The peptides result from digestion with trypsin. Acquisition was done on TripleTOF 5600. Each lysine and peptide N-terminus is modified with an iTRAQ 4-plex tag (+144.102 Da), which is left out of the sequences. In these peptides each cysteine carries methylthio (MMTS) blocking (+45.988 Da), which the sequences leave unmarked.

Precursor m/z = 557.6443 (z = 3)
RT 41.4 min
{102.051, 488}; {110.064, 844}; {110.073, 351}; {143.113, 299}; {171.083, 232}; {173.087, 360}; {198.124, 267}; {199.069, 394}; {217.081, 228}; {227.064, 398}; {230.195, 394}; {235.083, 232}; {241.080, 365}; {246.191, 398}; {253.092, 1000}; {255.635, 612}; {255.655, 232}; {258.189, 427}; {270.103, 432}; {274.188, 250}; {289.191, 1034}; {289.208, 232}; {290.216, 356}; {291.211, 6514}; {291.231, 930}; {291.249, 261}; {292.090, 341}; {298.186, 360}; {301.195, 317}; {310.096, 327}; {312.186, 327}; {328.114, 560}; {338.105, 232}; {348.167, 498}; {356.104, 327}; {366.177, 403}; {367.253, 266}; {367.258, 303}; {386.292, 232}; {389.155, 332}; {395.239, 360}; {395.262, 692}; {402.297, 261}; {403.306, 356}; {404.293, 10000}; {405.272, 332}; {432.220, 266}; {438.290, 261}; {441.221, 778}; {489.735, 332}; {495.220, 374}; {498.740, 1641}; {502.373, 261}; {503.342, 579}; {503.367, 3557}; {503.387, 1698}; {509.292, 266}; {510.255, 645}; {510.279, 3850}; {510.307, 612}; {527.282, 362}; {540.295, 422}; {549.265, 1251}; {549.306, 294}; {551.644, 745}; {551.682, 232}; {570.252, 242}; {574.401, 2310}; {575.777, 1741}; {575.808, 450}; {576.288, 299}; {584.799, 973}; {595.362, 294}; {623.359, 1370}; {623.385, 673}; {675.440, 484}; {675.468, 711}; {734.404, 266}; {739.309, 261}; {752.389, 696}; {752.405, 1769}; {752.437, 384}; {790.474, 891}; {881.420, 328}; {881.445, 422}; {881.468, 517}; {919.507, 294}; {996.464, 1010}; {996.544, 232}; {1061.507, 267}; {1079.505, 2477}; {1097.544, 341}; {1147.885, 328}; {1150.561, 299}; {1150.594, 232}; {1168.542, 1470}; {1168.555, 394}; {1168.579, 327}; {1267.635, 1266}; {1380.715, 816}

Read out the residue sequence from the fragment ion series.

Precursor m/z 557.6443, charge 3+, neutral mass 1669.911 Da.

y-ion ladder, read starting at the C-terminus, from H2O plus a proton (19.018):
y1 291.211: +272.193 = K(+144.10)
y2 404.293: +113.082 = L/I
y3 503.367: +99.074 = V
y4 574.401: +71.034 = A
y5 675.440: +101.039 = T
y6 790.474: +115.034 = D
y7 919.507: +129.033 = E
Mass difference, last y ion to MH+: 751.41 = a gap, left open

The b series is read from the N-terminus and starts from a proton (1.007):
b1 258.189: +257.182 = L/I with the terminal +144.10
b3 510.279: +252.090 = a gap that fits D + H (order open)
b4 623.359: +113.080 = L/I
b5 752.405: +129.046 = E
b6 881.445: +129.040 = E
b7 996.464: +115.019 = D
b9 1168.555: +172.091 = a gap that fits A + T (order open)
b10 1267.635: +99.080 = V
b11 1380.715: +113.080 = L/I
Step from the final b ion to the whole peptide (MH+ - H2O): 272.19 = K(+144.10)

Sequence with mass gaps: L[252.090 Da]LEEDTAVLK. L = Leu or Ile.

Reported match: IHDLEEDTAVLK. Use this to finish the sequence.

252.090 Da is HD, whose residues add up to 252.086.
Whole peptide: calculated 1669.913 Da, measured 1669.911.

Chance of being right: 99%
Peaks accounted for: 404.293 [y2]; 291.211 [y1]; 510.279 [b3]; 503.367 [y3]; 1079.505 [b8-H2O]; 574.401 [y4]; 752.405 [b5]; 575.777 [b9-H2O^2]; 498.740 [b7^2]; 623.359 [b4]; 1267.635 [b10]; 549.265 [b8^2]; 996.464 [b7]; 253.092 [internal HD]; 790.474 [y6]; 1380.715 [b11]; 441.221 [b6^2]; 551.644 [prec-H2O^3]; 675.440 [y5]; 258.189 [b1]; 881.445 [b6]; 366.177 [internal HDL]; 230.195 [a1]; 199.069 [internal DT-H2O]; 1168.555 [b9]; 495.220 [internal HDLE]; 110.073 [immonium H]; 1097.544 [b8]; 489.735 [b7-H2O^2]; 312.186 [b4^2]; 367.258 [a2]; 1150.561 [b9-H2O]; 595.362 [a4]; 919.507 [y7]; 432.220 [b6-H2O^2]; 734.404 [b5-H2O]; 274.188 [y1-NH3]; 217.081 [internal DT]